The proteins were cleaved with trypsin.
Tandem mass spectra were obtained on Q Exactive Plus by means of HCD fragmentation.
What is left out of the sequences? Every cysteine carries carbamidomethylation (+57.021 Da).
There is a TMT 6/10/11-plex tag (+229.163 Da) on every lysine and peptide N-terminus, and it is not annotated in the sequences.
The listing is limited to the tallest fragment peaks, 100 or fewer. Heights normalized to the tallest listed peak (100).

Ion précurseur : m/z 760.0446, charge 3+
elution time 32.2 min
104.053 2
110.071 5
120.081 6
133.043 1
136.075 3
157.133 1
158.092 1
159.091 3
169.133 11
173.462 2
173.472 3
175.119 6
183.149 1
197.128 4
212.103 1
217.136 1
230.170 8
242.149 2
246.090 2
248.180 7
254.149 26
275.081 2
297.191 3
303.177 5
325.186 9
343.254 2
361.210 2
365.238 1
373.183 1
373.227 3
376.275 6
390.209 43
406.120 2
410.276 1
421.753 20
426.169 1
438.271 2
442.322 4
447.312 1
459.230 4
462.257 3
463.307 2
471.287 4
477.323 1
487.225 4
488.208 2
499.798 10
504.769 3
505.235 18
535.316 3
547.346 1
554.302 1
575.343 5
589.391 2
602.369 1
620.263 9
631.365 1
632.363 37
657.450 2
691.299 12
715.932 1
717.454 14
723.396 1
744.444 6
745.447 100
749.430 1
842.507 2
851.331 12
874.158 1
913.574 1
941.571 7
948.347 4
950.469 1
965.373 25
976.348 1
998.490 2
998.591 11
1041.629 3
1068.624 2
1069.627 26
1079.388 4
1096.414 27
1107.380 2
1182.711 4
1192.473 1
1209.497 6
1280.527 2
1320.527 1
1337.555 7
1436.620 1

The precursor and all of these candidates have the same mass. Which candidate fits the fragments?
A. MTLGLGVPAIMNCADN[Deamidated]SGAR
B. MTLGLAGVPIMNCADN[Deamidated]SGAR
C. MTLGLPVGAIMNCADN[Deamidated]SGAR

Candidate C, MTLGLPVGAIMNCADN[Deamidated]SGAR. Matched b and y fragment ions: 20 for A, 18 for B and 24 for C.

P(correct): 0.99
Annotated peaks: 104.053 is immonium M, 133.043 is immonium C(cam), 158.092 is y1-NH3, 169.133 is internal PV-CO, 175.119 is y1, 197.128 is internal PV, 230.170 is tag ion, 242.149 is internal GAI, 246.090 is internal MN, 254.149 is internal PVG, 275.081 is internal NC, 303.177 is y3, 325.186 is internal PVGA, 361.210 is b1, 373.183 is y4-NH3, 390.209 is y4, 406.120 is internal MNC, 426.169 is y8 2+, 438.271 is internal PVGAI, 462.257 is b2, 487.225 is y5-H2O, 488.208 is y5-NH3, 505.235 is y5, 547.346 is a3, 575.343 is b3, 620.263 is y6, 632.363 is b4, 691.299 is y7, 717.454 is a5, 745.447 is b5, 842.507 is b6, 851.331 is y8, 913.574 is a7, 941.571 is b7, 948.347 is y9-NH3, 965.373 is y9, 998.591 is b8, 1041.629 is a9, 1069.627 is b9, 1079.388 is y10-NH3, 1096.414 is y10, 1182.711 is b10, 1192.473 is y11-NH3, 1209.497 is y11, 1280.527 is y12, 1320.527 is y13-NH3, 1337.555 is y13, 1436.620 is y14